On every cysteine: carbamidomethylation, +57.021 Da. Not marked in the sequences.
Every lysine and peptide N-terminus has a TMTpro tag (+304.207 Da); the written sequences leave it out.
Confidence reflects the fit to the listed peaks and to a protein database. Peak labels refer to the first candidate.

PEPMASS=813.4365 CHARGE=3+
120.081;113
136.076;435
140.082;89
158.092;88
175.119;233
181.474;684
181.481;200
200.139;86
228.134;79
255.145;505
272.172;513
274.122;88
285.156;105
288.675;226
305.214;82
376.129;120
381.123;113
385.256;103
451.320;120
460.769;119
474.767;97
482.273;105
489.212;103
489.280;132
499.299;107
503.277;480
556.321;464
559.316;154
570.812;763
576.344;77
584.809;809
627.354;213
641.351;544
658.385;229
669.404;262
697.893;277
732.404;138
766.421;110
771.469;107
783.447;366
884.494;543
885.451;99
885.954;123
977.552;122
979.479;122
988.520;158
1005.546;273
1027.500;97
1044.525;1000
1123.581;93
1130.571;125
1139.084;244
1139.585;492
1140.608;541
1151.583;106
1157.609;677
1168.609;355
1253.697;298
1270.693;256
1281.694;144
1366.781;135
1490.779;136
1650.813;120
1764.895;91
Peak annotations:
imm(Y): 136.076
y1-NH3: 158.092
y1: 175.119
internal-NI-CO: 200.139
internal-NI: 228.134
y2-NH3: 255.145
y2: 272.172
internal-LC: 274.122
internal-NIG: 285.156
b2²⁺: 288.675
cleaved tag: 305.214
internal-CTN: 376.129
internal-CGY: 381.123
y3: 385.256
b5²⁺: 474.767
y4-NH3: 482.273
internal-LCTN: 489.212
y4: 499.299
b6²⁺: 503.277
y5: 556.321
b2-NH3: 559.316
b2: 576.344
b7²⁺: 584.809
b8²⁺: 641.351
b3-NH3: 658.385
y6: 669.404
b9²⁺: 697.893
y7-NH3: 766.421
b4-NH3: 771.469
y7: 783.447
y8: 884.494
b12²⁺: 885.451
b12²⁺ M+1: 885.954
a6: 977.552
b6-NH3: 988.520
b6: 1005.546
y9-NH3: 1027.500
y9: 1044.525
b17-H2O²⁺: 1123.581
a7: 1140.608
b7-NH3: 1151.583
y10: 1157.609
b7: 1168.609
a8: 1253.697
y11: 1270.693
b8: 1281.694
y13: 1490.779
y14: 1650.813
Candidate: RDVLCGYLLCTNIGNIPR
Certainty: 99%
Formula: C99[13C]7H177N29[15N]2O30S2; Theoretical neutral mass: 2437.2895 Da; Mass error: -0.7 ppm; Explained intensity: 76%; Neutral mass: 2437.288 Da; Order taken from the database: R1-D2, V3-L4

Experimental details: The study covers Homo sapiens and Mus musculus. Conditions of this sample: run type: fraction series; material: hippocampus; tmt channels: wild type and Crbn knockout mice (4 each); fraction: 10. The enzyme used for digestion was trypsin. The instrument in this experiment was Orbitrap Eclipse; ions were fragmented by HCD.